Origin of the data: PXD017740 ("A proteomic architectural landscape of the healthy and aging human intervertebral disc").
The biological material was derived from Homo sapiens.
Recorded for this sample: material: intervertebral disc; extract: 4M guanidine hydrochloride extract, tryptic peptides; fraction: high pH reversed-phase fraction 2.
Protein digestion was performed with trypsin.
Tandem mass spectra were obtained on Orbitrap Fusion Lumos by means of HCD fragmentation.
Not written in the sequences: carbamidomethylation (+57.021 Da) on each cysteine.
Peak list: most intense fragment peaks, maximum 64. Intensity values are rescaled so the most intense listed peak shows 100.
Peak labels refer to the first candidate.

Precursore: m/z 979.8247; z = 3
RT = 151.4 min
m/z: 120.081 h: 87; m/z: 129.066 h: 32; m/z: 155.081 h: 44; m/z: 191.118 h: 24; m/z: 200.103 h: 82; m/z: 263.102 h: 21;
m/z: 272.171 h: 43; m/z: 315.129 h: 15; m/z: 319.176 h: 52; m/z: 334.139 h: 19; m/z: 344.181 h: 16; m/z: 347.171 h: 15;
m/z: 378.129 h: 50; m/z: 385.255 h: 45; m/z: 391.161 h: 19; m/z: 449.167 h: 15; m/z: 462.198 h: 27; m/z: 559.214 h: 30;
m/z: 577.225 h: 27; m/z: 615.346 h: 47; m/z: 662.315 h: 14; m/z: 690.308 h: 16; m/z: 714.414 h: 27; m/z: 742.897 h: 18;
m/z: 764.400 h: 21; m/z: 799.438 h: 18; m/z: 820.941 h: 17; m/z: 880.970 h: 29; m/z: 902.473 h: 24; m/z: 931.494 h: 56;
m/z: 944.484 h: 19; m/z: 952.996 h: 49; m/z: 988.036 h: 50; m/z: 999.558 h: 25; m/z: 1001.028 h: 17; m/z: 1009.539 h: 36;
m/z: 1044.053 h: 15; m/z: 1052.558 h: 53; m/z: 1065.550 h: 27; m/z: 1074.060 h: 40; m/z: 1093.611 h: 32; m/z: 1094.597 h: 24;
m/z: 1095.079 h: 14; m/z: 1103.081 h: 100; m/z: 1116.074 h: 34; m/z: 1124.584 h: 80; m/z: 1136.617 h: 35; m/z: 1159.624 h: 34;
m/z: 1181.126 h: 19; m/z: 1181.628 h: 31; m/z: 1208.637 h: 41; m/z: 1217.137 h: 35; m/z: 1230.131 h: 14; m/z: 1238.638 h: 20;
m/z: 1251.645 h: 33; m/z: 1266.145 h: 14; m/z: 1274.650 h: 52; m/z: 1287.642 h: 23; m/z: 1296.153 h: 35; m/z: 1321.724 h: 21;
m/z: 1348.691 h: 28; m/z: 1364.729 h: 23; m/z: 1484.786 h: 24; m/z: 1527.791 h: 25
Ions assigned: 272.17 y2 +PR, 385.26 y3 +L, 615.35 y5 +TE, 714.41 y6 +V, 999.56 y8 +NK[Carbamyl], 1136.62 y9 +H, 1251.65 y10 +D, 1364.73 y11 +L, 1527.79 y12 +Y, 764.40 y12++, 820.94 y13++ +L, 902.47 y14++ +Y, 953.00 y15++ +T, 1009.54 y16++ +L, 1074.06 y17++ +E, 1124.58 y18++ +T, 1181.13 y19++ +L, 1238.64 y20++ +D, 1296.15 y21++ +D, 129.07 b2 +AG, 200.10 b3 +A, 347.17 b4 +F, 462.20 b5 +D, 577.23 b6 +D, 690.31 b7 +L, 944.48 y15-NH3++, 1001.03 y16-NH3++, 1065.55 y17-NH3++, 1116.07 y18-NH3++, 1230.13 y20-NH3++, 1287.64 y21-NH3++, 559.21 b6-H2O, 319.18 a4, 662.32 a7, 263.10 internal FD, 334.14 internal AFD, 344.18 internal LTE, 378.13 internal FDD, 391.16 internal GAFD, 449.17 internal AFDD, 120.08 imm. F, 1181.63 y19++ M+1
Peptide candidates:
1. AGAFDDLTELTYLYLDHNK[Carbamyl]VTELPR, probability 0.75
Neutral mass: 2936.452 Da